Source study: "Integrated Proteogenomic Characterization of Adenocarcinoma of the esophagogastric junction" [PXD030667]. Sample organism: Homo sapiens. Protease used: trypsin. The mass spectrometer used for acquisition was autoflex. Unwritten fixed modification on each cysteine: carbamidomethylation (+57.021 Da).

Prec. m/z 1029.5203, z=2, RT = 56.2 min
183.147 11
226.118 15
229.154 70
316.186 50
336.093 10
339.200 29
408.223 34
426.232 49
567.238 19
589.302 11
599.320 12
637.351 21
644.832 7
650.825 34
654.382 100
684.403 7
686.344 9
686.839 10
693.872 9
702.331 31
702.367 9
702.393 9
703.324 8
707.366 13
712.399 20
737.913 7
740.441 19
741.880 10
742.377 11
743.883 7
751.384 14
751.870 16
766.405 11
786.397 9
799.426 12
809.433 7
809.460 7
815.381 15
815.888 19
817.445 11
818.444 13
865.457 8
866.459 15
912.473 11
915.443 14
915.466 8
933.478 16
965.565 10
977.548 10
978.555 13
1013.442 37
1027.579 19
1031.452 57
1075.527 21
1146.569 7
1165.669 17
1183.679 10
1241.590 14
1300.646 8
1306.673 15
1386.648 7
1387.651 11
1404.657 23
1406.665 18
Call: EEAPAS(+79.97)PLRPLYPQISPL
Assignment confidence: 99%
Also possible: none in contention
PTMs: phosphorylation on S6
Elemental formula: C91H145N22O30P
Monoisotopic mass: 2057.0235 Da
Precursor mass error: +1.3 ppm
Observed mass: 2057.026 Da
Termini: one end was not made by the enzyme
Order taken from the database: E1-L8, P10-L11, P13-Q14, P17-L18
Peak identities:
183.147 11 unassigned
226.118 15 internal PQ
229.154 70 y(2)+
316.186 50 y(3)+
336.093 10 internal PAS(+79.97)
339.200 29 internal PQI
408.223 34 unassigned
426.232 49 internal PQIS
567.238 19 b(6)-H3PO4+
589.302 11 unassigned
599.320 12 internal PLYPQ
637.351 21 y(6)-NH3+
644.832 7 unassigned
650.825 34 unassigned
654.382 100 y(6)+
684.403 7 unassigned
686.344 9 unassigned
686.839 10 unassigned
693.872 9 unassigned
702.331 31 internal PAS(+79.97)PLR
702.367 9 b(13)-H3PO4++
702.393 9 unassigned
703.324 8 unassigned
707.366 13 unassigned
712.399 20 internal PLYPQI
737.913 7 unassigned
740.441 19 internal PLRPLY
741.880 10 unassigned
742.377 11 unassigned
743.883 7 unassigned
751.384 14 unassigned
751.870 16 unassigned
766.405 11 b(14)-H3PO4++
786.397 9 unassigned
799.426 12 y(7)-H2O+
809.433 7 unassigned
809.460 7 unassigned
815.381 15 b(14)++
815.888 19 b(14)++ 13C
817.445 11 y(7)+
818.444 13 unassigned
865.457 8 unassigned
866.459 15 b(16)-H3PO4++
912.473 11 unassigned
915.443 14 b(16)++
915.466 8 unassigned
933.478 16 b(9)-H3PO4+
965.565 10 unassigned
977.548 10 unassigned
978.555 13 unassigned
1013.442 37 b(9)-H2O+
1027.579 19 y(9)+
1031.452 57 b(9)+
1075.527 21 unassigned
1146.569 7 unassigned
1165.669 17 y(10)-H2O+
1183.679 10 y(10)+
1241.590 14 b(11)+
1300.646 8 unassigned
1306.673 15 b(12)-H3PO4+
1386.648 7 b(12)-H2O+
1387.651 11 b(12)-H2O+ 13C
1404.657 23 b(12)+
1406.665 18 unassigned